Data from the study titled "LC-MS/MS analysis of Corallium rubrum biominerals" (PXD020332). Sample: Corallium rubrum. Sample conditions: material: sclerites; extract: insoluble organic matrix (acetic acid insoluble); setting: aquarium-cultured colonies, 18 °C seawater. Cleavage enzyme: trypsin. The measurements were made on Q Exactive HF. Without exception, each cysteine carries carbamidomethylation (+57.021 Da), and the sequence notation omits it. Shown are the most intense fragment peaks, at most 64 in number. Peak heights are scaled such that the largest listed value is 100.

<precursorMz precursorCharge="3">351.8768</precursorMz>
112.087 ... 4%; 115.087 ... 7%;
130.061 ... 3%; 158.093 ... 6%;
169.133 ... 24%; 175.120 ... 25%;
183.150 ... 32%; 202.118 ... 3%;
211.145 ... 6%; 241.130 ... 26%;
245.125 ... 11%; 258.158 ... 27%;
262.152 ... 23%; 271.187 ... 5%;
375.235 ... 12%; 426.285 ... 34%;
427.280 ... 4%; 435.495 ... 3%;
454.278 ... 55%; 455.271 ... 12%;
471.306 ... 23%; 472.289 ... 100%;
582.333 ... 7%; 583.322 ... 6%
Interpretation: TRPVQPISR (confidence 99%)
Mass error: -0.5 ppm
Explained intensity: 82%
Bonds covered: 6 of 8
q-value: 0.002
Source protein: Scleritin (I1VRM5)
Residues: 132-140
Annotated peaks:
y4: 472.289
b4: 454.278
a4: 426.285
int(PI-CO): 183.150
b2: 258.158
b2-NH3: 241.130
y1: 175.120
y2: 262.152
y3: 375.235
y2-NH3: 245.125
b5: 582.333
y1-NH3: 158.093
int(PI): 211.145
y5-NH3: 583.322
immonium R-NH3: 112.087